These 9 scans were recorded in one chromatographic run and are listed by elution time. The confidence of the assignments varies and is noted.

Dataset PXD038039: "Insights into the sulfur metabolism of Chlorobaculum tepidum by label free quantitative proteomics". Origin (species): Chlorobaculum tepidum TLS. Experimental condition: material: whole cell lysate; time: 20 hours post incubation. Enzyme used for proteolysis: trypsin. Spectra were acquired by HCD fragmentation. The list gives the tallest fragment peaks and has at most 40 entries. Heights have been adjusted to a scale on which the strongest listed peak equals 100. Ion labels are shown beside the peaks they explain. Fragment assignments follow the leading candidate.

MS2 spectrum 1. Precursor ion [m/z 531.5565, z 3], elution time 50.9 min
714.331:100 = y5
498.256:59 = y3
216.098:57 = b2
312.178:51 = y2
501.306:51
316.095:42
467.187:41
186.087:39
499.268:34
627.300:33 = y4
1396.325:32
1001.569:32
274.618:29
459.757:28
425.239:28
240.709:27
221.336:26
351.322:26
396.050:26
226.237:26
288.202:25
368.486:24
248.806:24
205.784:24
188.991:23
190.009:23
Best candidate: SQDHM(ox)TYSEWHR [0.90]

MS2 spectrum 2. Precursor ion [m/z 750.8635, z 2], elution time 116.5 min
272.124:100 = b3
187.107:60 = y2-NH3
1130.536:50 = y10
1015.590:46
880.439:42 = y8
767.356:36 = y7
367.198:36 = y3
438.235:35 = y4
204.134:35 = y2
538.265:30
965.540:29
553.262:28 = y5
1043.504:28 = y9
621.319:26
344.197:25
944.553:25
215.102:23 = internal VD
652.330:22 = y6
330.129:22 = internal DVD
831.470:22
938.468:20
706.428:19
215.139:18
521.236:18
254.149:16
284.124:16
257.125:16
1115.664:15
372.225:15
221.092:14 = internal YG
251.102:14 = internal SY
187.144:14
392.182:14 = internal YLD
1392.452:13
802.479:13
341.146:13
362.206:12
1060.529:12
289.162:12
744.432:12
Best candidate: GVDVSYLDVDAYGK [0.99]
Probable second peptide in the scan: EGAQVALSNVATAIR (2+, m/z 750.41): y7 744.432, y8 831.470, y9 944.553, y10 1015.590

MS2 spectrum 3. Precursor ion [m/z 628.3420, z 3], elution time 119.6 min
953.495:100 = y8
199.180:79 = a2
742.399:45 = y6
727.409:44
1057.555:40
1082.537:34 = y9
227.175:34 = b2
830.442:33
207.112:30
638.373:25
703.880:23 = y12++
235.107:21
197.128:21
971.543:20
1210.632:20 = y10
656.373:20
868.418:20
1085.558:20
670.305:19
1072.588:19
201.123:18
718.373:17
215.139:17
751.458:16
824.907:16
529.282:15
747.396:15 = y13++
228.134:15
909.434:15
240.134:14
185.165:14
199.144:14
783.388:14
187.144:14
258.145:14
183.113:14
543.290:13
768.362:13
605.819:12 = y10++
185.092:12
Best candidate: LIYSPVKEPNPNLGWR [0.90]

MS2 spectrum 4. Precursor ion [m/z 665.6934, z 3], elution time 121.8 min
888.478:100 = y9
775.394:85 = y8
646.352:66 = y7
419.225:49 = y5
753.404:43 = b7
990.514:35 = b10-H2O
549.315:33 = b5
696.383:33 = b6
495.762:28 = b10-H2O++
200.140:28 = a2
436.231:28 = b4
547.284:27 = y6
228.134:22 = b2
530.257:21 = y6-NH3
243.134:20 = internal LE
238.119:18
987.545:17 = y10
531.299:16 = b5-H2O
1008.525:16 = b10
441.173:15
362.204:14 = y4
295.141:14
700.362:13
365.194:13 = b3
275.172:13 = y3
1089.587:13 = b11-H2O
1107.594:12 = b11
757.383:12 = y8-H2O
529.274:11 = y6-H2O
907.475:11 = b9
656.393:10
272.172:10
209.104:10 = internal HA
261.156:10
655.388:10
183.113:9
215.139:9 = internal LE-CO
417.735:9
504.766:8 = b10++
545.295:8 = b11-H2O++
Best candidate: VQHAIFGPGTVLEVQGSGAK [0.99]

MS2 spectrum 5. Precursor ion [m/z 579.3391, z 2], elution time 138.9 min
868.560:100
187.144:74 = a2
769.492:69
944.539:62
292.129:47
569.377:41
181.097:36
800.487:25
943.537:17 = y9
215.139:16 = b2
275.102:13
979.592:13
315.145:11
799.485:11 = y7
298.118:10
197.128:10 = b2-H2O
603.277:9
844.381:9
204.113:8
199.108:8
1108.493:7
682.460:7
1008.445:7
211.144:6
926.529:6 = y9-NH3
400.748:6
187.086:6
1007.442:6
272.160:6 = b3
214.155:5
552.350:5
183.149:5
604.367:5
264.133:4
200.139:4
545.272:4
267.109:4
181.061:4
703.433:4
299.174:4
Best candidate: TIGSPVAMLIR [0.90]

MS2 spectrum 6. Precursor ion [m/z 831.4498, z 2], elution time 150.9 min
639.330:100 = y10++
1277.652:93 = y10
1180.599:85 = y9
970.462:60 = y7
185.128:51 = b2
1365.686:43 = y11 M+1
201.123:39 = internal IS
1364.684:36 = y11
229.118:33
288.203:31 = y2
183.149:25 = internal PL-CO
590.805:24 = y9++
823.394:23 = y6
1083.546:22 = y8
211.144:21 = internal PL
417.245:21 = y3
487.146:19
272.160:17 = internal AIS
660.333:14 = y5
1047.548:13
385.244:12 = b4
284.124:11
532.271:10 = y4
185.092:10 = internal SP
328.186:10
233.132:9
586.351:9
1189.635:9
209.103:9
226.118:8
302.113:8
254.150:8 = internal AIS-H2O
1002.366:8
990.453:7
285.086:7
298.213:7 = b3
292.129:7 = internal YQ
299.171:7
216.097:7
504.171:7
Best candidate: IAISPPLFYQDELR [0.99]

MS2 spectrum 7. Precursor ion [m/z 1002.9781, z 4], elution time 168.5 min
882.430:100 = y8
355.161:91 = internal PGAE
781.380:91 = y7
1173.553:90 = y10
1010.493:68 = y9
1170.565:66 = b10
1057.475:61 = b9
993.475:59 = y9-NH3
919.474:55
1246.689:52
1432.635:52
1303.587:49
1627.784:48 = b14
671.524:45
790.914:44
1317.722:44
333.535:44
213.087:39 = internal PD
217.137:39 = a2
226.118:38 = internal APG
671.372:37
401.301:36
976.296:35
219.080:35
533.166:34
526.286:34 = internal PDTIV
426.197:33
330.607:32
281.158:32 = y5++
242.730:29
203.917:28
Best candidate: MLDVNFHEAITQIDAPGAEPDTIVEEYQTGYTLGDR [0.60]

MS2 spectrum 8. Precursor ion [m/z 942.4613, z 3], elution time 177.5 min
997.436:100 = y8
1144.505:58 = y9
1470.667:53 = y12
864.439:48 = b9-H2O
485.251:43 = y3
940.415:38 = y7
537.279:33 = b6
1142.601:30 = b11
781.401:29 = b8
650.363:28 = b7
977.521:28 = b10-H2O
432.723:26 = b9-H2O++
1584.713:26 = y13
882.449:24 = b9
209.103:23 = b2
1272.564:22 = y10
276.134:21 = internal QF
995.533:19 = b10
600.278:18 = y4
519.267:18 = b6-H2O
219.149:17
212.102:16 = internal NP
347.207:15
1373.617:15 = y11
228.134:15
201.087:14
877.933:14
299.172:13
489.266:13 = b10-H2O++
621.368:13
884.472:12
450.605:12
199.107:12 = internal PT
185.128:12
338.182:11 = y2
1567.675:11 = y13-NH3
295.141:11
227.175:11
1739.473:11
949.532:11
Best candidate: AHAGTVIMTIFVNPTQFGPNEDFYR [0.99]

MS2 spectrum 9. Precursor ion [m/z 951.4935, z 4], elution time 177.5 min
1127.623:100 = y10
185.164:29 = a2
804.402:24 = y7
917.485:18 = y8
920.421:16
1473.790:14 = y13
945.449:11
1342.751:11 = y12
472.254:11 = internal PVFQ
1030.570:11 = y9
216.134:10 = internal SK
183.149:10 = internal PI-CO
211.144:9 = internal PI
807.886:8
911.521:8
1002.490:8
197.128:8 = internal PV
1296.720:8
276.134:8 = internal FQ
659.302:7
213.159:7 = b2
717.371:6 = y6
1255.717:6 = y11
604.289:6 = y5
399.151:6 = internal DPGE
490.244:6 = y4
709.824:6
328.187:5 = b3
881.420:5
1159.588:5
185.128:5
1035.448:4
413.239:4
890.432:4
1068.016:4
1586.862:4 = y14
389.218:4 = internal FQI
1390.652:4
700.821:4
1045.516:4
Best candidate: VIDPGEDLHRDPWNTPVFQIMSKPIISINPSMR [0.90]